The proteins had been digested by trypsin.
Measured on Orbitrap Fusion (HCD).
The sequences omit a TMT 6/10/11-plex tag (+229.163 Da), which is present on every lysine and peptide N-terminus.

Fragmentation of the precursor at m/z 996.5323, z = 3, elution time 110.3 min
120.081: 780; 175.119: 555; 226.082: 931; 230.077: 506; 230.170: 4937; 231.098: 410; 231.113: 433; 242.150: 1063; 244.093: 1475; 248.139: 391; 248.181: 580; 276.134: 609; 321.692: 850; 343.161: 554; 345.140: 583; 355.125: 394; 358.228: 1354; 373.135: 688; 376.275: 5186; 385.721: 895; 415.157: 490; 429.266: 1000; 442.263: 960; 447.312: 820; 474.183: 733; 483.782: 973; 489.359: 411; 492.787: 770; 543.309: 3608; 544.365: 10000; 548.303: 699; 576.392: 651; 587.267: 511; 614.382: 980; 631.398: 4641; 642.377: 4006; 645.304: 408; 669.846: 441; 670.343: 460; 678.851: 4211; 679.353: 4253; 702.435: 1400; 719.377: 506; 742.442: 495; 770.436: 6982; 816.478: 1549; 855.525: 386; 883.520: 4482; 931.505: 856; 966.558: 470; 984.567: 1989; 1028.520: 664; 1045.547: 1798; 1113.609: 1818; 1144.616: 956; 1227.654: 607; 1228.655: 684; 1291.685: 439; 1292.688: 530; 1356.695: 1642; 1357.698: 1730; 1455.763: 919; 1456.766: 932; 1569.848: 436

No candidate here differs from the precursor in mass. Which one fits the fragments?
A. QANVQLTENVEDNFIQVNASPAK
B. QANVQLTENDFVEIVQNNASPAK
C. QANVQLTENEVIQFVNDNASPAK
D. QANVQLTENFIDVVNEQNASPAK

C.

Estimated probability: 0.99
What each peak is: 376.275 y1 +K; 447.312 y2 +A; 544.365 y3 +P; 631.398 y4 +S; 702.435 y5 +A; 816.478 y6 +N; 931.505 y7 +D; 1045.547 y8 +N; 1144.616 y9 +V; 1291.685 y10 +F; 358.228 b1 +Q; 429.266 b2 +A; 543.309 b3 +N; 642.377 b4 +V; 770.436 b5 +Q; 883.520 b6 +L; 984.567 b7 +T; 1113.609 b8 +E; 1227.654 b9 +N; 1356.695 b10 +E; 1455.763 b11 +V; 1028.520 y8-17; 966.558 b7-18; 614.382 a4; 742.442 a5; 855.525 a6; 226.082 int. EN-18; 230.077 int. ND; 231.098 int. TE; 242.150 int. QL; 244.093 int. EN; 248.139 int. QF-28; 276.134 int. QF; 343.161 int. NEV; 345.140 int. TEN; 355.125 int. ENE-18; 373.135 int. ENE; 415.157 int. NDNA; 442.263 int. VQLT; 474.183 int. TENE; 120.081 Imm-F; 230.170 cleaved tag; 1228.655 b9 13C; 1292.688 y10 13C; 1357.698 b10 13C; 1456.766 b11 13C